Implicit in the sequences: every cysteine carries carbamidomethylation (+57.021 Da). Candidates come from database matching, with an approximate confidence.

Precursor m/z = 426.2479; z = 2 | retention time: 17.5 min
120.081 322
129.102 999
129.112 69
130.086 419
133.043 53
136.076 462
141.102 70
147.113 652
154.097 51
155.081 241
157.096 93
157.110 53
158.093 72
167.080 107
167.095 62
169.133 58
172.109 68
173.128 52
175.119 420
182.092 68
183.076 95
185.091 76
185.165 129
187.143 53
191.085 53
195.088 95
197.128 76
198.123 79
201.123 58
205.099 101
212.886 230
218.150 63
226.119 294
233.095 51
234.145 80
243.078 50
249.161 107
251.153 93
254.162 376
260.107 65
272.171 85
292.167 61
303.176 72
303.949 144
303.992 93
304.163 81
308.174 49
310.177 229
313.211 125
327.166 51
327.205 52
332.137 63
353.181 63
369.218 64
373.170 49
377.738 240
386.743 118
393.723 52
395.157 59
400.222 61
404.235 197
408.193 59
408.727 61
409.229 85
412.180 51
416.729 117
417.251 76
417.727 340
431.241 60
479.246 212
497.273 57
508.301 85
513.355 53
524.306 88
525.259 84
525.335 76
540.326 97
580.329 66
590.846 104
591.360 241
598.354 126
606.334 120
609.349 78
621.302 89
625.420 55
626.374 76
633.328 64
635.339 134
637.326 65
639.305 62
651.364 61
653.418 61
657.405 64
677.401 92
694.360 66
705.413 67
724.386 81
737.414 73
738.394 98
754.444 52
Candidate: KGEKHPR
Confidence: 35%
Peak identities: 175.119 is y1+ | 272.171 is y2+ | 409.229 is y3+ | 580.329 is b5+ | 157.110 is y1-H2O+ | 158.093 is y1-NH3+ | 254.162 is y2-H2O+ | 417.727 is precursor-NH3++ | 129.112 is imm. R

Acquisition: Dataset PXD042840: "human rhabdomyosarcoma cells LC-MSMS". Sample from Homo sapiens. The sample: strain: RD cell line; EV-A71 strain H; material: cells; medium: DMEM with 2% FBS; treatment: EV-A71 infection + Pien Tze Huang; dose: 20 µg/mL Pien Tze Huang; MOI 0.01; time: 24 h. The digest was prepared with trypsin. Tandem mass spectra were obtained on Q Exactive HF by means of HCD fragmentation.